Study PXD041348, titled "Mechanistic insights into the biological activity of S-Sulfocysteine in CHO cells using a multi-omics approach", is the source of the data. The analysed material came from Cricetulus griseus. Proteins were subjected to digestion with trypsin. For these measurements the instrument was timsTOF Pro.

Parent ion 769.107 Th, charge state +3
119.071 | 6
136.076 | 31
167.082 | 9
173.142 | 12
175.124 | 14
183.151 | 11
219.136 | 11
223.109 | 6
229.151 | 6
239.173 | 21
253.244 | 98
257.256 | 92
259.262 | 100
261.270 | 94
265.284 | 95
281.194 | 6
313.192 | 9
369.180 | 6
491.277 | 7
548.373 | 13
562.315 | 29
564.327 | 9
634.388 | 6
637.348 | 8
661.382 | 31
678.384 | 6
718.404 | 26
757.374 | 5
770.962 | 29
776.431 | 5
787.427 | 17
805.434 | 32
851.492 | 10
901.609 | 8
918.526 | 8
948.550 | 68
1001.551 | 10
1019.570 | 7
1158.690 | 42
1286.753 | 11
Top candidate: (+304.21)-GEAVGSITQPLPSSYLIIR
Match confidence: very strong, 99%
Chemical formula: C98[13C]7H174N24[15N]2O31; Monoisotopic mass: 2304.3014 Da; Explained intensity: 33%; Bond coverage: 10 of 18; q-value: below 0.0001; Precursor neutral mass: 2304.299 Da; Order not shown by the fragments: G1-E2, P10-L11, S13-R19
Fragment matches:
- 136.08: Imm-Y
- 491.28: b2
- 562.32: b3
- 661.38: b4
- 718.40: b5
- 787.43: b6-H2O
- 805.43: b6
- 851.49: y7
- 918.53: b7
- 948.55: y8
- 1001.55: b8-H2O
- 1019.57: b8
- 1158.69: y10
- 1286.75: y11